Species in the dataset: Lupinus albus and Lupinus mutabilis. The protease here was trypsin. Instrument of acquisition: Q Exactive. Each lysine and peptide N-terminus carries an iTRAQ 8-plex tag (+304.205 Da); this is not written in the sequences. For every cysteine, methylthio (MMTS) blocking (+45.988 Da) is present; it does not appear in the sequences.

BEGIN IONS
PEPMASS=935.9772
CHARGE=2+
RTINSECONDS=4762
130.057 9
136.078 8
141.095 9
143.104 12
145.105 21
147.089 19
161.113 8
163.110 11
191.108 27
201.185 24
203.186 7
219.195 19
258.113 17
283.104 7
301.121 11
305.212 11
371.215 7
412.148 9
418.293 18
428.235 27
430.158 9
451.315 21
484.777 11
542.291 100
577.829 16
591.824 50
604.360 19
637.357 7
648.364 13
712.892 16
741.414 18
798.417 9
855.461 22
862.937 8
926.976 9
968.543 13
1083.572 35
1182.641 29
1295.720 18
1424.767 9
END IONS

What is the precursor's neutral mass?
1869.940 Da. Working: subtract the proton mass 1.00728 from the m/z, then multiply by 2.

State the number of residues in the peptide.
Its length is 14 residues.

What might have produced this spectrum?
LGEHNIDVLEGNEQ
Posterior probability: 99%
Alternative assignments: -

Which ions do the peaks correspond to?
* 542.29 = b7 2+
* 591.82 = b8 2+
* 1083.57 = b7
* 1182.64 = b8
* 855.46 = b5
* 604.36 = b3
* 741.41 = b4
* 418.29 = b1
* 1295.72 = b9
* 712.89 = b10 2+
* 648.36 = b9 2+
* 968.54 = b6
* 305.21 = tag ion
* 926.98 = parent-H2O 2+
* 1424.77 = b10
* 798.42 = b12 2+
* 430.16 = y4-NH3
* 862.94 = b13 2+